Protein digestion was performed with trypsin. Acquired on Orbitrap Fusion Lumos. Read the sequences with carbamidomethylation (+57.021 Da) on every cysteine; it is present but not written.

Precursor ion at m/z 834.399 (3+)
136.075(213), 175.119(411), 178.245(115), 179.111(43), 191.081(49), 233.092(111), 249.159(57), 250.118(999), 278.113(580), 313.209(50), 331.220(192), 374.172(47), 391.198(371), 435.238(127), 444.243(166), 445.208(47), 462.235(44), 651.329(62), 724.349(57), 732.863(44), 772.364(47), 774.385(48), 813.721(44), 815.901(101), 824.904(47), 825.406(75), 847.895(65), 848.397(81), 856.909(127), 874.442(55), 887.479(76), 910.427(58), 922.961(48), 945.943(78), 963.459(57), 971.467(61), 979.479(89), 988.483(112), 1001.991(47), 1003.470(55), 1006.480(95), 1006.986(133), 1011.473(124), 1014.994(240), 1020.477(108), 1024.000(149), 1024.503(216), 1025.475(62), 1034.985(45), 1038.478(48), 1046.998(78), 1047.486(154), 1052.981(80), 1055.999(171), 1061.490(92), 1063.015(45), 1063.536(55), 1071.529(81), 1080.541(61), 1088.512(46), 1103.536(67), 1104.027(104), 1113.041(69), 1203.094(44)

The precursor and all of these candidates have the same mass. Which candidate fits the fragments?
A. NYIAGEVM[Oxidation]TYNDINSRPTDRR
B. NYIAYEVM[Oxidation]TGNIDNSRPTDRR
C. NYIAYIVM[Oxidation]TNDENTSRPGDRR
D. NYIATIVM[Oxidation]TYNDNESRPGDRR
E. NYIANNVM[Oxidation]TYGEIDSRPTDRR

Best fit: E
For the b and y ions, the match counts are 9 for A, 11 for B, 7 for C, 7 for D and 13 for E.

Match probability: 99%
Interpreted peaks: imm(Y) (136.075), y1+ (175.119), a2+ (250.118), b2+ (278.113), y2-H2O+ (313.209), y2+ (331.220), b3-NH3+ (374.172), b3+ (391.198), y7-H2O++ (435.238), y7++ (444.243), b4-NH3+ (445.208), b4+ (462.235), y11++ (651.329), y12-NH3++ (724.349), y12++ (732.863), b7-NH3+ (772.364), y13-H2O++ (774.385), y14-CH4SO++ (824.904), y14-CH4SO++ isotope (825.406), y14-H2O++ (847.895), y14-NH3++ (848.397), y14++ (856.909), y7+ (887.479), y16++ (963.459), y17-CH4SO++ (988.483), y17-H2O++ (1011.473), y17++ (1020.477), y18-CH4SO++ (1024.000), y18-CH4SO++ isotope (1024.503), y18-H2O++ (1046.998), y18-NH3++ (1047.486), y18++ (1055.999), y19-H2O++ (1103.536), y19-NH3++ (1104.027)